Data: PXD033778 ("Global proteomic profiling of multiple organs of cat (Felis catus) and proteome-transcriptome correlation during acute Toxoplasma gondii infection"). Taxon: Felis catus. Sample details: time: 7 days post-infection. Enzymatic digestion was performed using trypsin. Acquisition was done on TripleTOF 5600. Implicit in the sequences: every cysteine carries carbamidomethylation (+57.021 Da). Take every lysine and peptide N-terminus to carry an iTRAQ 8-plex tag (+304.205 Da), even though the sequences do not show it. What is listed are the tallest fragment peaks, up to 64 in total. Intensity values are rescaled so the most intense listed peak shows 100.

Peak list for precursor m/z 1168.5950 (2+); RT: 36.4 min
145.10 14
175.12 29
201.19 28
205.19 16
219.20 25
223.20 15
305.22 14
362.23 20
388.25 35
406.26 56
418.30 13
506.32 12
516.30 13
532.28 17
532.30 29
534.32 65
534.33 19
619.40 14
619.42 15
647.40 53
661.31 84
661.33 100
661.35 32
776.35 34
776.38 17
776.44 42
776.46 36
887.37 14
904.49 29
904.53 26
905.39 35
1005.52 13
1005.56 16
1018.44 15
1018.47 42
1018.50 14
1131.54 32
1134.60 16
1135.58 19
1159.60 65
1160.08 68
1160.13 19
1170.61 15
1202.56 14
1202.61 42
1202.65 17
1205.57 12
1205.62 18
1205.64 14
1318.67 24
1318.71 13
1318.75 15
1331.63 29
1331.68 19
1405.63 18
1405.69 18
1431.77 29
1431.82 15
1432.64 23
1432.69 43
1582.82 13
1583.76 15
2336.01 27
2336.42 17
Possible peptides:
* TQLEQTEALLEDEQTQR (confidence 0.99)
Molecular formula: C90[13C]7H162N27[15N]O38; Monoisotopic mass: 2335.1810 Da; Precursor error: -2.4 ppm; Explained intensity: 52%; Backbone bonds with an ion: 14 of 16; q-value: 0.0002; Protein match: Ribosome receptor lysine/proline rich domain-containing protein (RRBP1, A0ABI7VW53); Protein positions: 1384-1400; Taxon: Felis catus; Measured neutral mass: 2335.175 Da; Order not shown by the fragments: Q14-Q16
Interpreted peaks: 661.33 y(5), 1160.08 precursor-NH3 2+, 1159.60 precursor-H2O 2+, 534.32 b(2), 406.26 b(1), 647.40 b(3), 1432.69 y(12), 776.44 b(4), 1202.61 y(10), 1018.47 y(8), 905.39 y(7), 776.35 y(6), 1131.54 y(9), 175.12 y(1), 904.49 b(5), 1331.63 y(11), 1205.62 b(8), 532.28 y(4), 1134.60 b(7), 1005.56 b(6), 1431.82 b(10), 619.42 a(3), 887.37 y(7)-H2O, 1318.71 b(9), 506.32 a(2)